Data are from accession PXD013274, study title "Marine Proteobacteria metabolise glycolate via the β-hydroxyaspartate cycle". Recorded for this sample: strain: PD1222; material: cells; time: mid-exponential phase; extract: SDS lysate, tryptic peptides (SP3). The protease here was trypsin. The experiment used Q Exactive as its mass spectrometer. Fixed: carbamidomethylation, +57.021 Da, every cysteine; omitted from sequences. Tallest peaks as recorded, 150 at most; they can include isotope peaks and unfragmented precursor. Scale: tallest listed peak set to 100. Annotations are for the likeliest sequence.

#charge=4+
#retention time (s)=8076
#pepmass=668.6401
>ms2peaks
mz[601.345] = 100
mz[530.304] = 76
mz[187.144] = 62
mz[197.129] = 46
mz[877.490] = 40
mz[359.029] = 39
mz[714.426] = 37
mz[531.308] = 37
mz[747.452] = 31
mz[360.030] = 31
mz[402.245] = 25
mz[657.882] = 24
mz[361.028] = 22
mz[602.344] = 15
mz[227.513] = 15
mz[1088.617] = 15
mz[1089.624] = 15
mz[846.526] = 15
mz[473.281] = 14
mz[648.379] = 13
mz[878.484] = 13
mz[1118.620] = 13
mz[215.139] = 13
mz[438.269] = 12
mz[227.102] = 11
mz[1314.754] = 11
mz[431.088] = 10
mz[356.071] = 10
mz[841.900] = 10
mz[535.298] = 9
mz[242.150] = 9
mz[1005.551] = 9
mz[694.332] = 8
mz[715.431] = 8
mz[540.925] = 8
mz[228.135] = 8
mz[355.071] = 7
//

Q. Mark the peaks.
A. {"402.245": "y4", "473.281": "y5", "530.304": "y6", "601.345": "y7", "714.426": "y8", "877.490": "y9", "1005.551": "y10", "1118.620": "y11", "1314.754": "y13", "657.882": "y13^2+", "535.298": "b6", "648.379": "b7", "747.452": "b8", "846.526": "b9", "1088.617": "b13", "197.129": "int VP", "228.135": "int VGA", "242.150": "int LQ", "438.269": "int PVLQ", "531.308": "y6 iso1", "602.344": "y7 iso1", "715.431": "y8 iso1", "1089.624": "b13 iso1"}

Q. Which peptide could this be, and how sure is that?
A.
* IAAAHALVVGAGGLGVPVLQYLAGAGIGR (0.99)